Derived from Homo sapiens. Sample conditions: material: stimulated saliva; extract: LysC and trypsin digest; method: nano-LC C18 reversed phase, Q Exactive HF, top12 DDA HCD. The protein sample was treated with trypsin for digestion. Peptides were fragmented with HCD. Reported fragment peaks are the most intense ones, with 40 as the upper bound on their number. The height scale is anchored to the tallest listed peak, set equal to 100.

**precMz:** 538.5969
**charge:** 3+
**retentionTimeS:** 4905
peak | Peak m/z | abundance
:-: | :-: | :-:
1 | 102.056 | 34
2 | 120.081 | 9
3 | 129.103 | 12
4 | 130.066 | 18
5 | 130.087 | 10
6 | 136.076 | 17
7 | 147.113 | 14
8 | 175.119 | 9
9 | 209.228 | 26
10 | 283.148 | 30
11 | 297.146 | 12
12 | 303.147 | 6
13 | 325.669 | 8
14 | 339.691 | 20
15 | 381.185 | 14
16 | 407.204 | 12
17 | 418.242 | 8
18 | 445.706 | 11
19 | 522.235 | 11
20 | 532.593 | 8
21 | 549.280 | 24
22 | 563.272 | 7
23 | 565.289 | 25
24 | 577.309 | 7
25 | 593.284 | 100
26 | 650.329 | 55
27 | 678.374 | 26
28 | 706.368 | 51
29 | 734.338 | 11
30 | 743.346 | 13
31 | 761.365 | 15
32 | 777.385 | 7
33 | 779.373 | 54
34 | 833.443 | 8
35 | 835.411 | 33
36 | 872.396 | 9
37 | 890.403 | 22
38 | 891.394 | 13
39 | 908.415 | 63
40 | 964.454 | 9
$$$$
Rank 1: YRSWIEETMRDK
ID confidence: almost certain
Mods: none | Chemical formula: C70H108N20O22S | Precursor error: +1.3 ppm | Intensity explained: 79% | Bond coverage: 8 of 11 | Observed mass: 1612.769 Da | Order not shown by the fragments: Y1-S3, R10-D11
Fragment annotation:
ion	m/z
b4	593.284
y7	908.415
y5	650.329
y6	779.373
b5	706.368
imm(E)	102.056
b6	835.411
a5	678.374
a4	565.289
y4	549.280
y7-H2O	890.403
imm(Y)	136.076
y6-H2O	761.365
y6-H2O++	381.185
y1	147.113
y7-NH3	891.394
y1-H2O	129.103
b4++	297.146
b3	407.204
b11++	734.338
y7-H2O++	445.706
y1-NH3	130.087
b7	964.454
precursor-H2O+++	532.593
y5++	325.669
y3	418.242
b2-NH3	303.147